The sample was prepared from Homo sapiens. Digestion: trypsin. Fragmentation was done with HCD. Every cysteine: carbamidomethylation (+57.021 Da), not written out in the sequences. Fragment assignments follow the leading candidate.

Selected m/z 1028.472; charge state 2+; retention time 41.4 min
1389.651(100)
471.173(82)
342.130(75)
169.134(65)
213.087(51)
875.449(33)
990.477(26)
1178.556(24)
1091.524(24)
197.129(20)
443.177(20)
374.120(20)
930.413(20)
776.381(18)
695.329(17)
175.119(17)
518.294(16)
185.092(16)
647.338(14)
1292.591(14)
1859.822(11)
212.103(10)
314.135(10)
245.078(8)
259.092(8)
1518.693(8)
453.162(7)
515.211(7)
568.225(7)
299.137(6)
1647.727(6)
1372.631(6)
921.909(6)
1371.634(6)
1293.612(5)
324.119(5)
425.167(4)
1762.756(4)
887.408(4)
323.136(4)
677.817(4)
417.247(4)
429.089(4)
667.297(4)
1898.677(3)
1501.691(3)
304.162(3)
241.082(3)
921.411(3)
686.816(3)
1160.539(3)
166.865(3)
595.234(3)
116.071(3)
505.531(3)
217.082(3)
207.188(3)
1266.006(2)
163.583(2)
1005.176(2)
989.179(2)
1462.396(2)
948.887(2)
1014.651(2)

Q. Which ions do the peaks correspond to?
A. 175.119 y_1+ +R, 304.162 y_2+ +E, 417.247 y_3+ +L, 518.294 y_4+ +T, 647.338 y_5+ +E, 776.381 y_6+ +E, 875.449 y_7+ +V, 990.477 y_8+ +D, 1091.524 y_9+ +T, 1178.556 y_10+ +S, 1292.591 y_11+ +N, 1389.651 y_12+ +P, 695.329 y_12++, 1518.693 y_13+ +E, 1647.727 y_14+ +E, 1762.756 y_15+ +D, 1859.822 y_16+ +P, 930.413 y_16++, 197.129 b_2+ +PV, 667.297 b_6+, 1160.539 y_10-H2O+, 1371.634 y_12-H2O+, 1372.631 y_12-NH3+, 686.816 y_12-NH3++, 921.411 y_16-H2O++, 169.134 a_2+, 185.092 internal PD-CO, 212.103 internal PN, 213.087 internal PD, 217.082 internal TD, 241.082 internal EE-H2O, 245.078 internal DE, 259.092 internal EE, 299.137 internal PNS, 324.119 internal PDE-H2O, 342.130 internal PDE, 374.120 internal DEE, 471.173 internal PDEE, 515.211 internal PNSTD, 568.225 internal PDEEP, 921.909 y_16-H2O++ M+1

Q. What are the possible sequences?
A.
#1 PVPDEEPNSTDVEETLER (very strong, 98%)

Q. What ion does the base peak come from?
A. The ion y_12+ gives the peak at m/z 1389.651; it corresponds to the last 12 residues (PNSTDVEETLER), charge 1+.

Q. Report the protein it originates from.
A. Tropomodulin-1 (TMOD1, P28289), residues 172 to 189.